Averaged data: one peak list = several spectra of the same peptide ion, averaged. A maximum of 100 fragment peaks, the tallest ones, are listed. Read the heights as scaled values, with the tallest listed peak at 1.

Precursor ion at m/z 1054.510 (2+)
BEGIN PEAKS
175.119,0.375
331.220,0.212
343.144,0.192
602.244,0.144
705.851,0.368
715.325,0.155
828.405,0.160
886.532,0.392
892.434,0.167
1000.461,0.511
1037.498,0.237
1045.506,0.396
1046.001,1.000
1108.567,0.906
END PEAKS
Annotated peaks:
y1: 175.119
y2: 331.220
y10: 1108.567
b3: 343.144
b5: 602.244
b6: 715.325
b7: 828.405
b9: 1000.461
y8-NH3: 892.434
p-H2O²⁺: 1045.506
p-NH3²⁺: 1046.001
Matches: {"PMNMQLLGDAQPHTGGERR": "90%"}
PTMs: none | Theoretical neutral mass: 2107.0051 Da | Bond coverage: 7 of 18 | Protein: ATP-dependent RNA helicase DeaD (deaD, P0A9P6) | Protein's organism: Escherichia coli

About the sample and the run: Sample from Escherichia coli. Fragmentation by HCD.